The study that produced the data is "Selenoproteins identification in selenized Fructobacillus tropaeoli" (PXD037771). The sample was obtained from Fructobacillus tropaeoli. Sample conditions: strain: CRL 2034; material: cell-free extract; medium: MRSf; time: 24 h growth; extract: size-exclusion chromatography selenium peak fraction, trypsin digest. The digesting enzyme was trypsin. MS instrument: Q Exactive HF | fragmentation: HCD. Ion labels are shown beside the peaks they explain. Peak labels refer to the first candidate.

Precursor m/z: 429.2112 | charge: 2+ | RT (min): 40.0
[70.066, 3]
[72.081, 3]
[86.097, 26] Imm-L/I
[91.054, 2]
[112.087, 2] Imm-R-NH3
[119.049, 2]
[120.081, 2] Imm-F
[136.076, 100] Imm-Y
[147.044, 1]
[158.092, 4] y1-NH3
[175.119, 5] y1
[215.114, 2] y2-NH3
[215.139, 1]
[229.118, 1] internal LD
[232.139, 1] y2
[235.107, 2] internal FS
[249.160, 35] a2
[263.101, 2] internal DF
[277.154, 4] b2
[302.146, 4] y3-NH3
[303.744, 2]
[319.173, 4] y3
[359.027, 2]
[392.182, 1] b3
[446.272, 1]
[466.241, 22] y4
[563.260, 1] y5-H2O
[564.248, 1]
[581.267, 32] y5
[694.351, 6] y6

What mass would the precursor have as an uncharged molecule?
856.408 Da, which is the difference m/z − 1.00728 multiplied by 2.

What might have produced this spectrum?
1. YLDFSGR [0.99]

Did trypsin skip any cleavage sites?
Zero missed sites.